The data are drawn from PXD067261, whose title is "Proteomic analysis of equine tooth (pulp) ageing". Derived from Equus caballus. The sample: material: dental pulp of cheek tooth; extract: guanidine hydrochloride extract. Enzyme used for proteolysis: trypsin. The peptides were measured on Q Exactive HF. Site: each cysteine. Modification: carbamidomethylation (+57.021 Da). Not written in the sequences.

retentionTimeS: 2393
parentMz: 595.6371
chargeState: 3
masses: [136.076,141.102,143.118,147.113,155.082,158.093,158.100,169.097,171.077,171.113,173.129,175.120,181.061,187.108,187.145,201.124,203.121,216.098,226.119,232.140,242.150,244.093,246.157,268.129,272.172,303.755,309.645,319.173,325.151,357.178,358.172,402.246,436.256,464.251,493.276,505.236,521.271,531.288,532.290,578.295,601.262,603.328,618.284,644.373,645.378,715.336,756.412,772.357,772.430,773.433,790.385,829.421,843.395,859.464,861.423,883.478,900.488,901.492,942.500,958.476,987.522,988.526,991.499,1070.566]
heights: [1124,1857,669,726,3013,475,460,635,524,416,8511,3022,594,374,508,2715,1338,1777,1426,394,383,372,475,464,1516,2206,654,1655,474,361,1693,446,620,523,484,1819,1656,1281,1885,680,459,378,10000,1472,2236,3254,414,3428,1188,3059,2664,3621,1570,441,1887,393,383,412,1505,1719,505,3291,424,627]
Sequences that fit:
1. GPP(+15.99)GPVGPPGLAGPP(+15.99)GESGR: 0.70
Ion assignments:
* 143.118 = int. GL-CO
* 155.082 = b2
* 158.093 = y1-NH3
* 171.077 = int. P(+15.99)G
* 171.113 = int. GL
* 175.120 = y1
* 216.098 = y4-NH3^2
* 226.119 = int. AGP
* 232.140 = y2
* 242.150 = int. GLA
* 268.129 = b3
* 309.645 = y6^2
* 319.173 = y3
* 325.151 = b4
* 358.172 = y7^2
* 436.256 = int. PPGLA
* 464.251 = int. PP(+15.99)GPV
* 493.276 = a6
* 505.236 = y5
* 521.271 = b6
* 578.295 = b7
* 601.262 = y6-NH3
* 618.284 = y6
* 715.336 = y7
* 772.357 = y8
* 829.421 = b10
* 843.395 = y9
* 942.500 = b11
* 1070.566 = b13